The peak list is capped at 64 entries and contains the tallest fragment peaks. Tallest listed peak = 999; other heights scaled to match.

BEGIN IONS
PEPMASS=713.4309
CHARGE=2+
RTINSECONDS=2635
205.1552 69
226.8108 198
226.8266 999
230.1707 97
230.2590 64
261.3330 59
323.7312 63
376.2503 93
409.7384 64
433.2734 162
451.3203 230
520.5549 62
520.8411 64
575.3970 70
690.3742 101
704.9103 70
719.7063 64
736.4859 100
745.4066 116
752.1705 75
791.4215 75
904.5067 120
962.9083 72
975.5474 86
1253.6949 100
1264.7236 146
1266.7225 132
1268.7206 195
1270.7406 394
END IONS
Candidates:
  [TMTpro]-QQETLAK[TMTpro] (probable, 95%)
PTMs: a TMTpro tag on the N-terminus and a TMTpro tag on K7
Precursor mass error: -0.8 ppm
Share of listed intensity explained: 21%
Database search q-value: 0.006
Measured neutral mass: 1424.847 Da
Stretches of unproven order: Q2-E3
Assignments: 433.2734 [b1], 451.3203 [y1], 690.3742 [b3], 736.4859 [y4], 791.4215 [b4], 904.5067 [b5], 975.5474 [b6]

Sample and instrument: Digestion enzyme: trypsin. The instrument was Orbitrap Fusion Lumos.